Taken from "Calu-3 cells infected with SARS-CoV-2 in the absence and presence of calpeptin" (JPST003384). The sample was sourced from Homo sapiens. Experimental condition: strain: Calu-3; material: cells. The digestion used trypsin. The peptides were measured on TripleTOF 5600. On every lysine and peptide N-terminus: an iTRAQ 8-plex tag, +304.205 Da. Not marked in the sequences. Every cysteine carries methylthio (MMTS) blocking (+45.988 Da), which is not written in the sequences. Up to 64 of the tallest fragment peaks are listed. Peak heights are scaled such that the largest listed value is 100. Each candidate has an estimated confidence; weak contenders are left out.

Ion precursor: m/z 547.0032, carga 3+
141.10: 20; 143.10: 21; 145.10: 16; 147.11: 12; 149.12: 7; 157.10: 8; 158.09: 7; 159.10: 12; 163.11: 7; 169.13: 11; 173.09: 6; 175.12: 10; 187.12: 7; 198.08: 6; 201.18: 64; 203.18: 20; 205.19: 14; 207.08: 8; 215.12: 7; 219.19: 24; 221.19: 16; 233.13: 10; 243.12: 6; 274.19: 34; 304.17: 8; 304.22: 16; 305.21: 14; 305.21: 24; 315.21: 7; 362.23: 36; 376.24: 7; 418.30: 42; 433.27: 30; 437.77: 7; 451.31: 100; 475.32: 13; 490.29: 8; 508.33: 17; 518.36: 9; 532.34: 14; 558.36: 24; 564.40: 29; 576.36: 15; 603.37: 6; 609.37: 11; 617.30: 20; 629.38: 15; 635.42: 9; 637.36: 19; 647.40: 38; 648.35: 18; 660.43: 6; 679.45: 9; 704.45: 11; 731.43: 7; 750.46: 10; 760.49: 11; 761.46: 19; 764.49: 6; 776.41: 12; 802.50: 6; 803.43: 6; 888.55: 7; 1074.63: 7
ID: GITALQADIK selected as M+1
Confidence in the match: good
Could also be: GAVALGTNSLK (speculative)
Mods: only the fixed ones
Calculated mass: 1636.9973 Da
Bond coverage: 8 of 9
Observed mass: 1637.988 Da (M+1 peak)
Stretches of unproven order: A7-D8
Marked peaks, taking the likeliest candidate: 274.19 is y2-NH3²⁺, 305.21 is tag ion, 362.23 is b1, 451.31 is y1, 475.32 is b2, 558.36 is b3-H2O, 564.40 is y2, 576.36 is b3, 629.38 is b4-H2O, 647.40 is b4, 750.46 is y4, 760.49 is b5, 888.55 is b6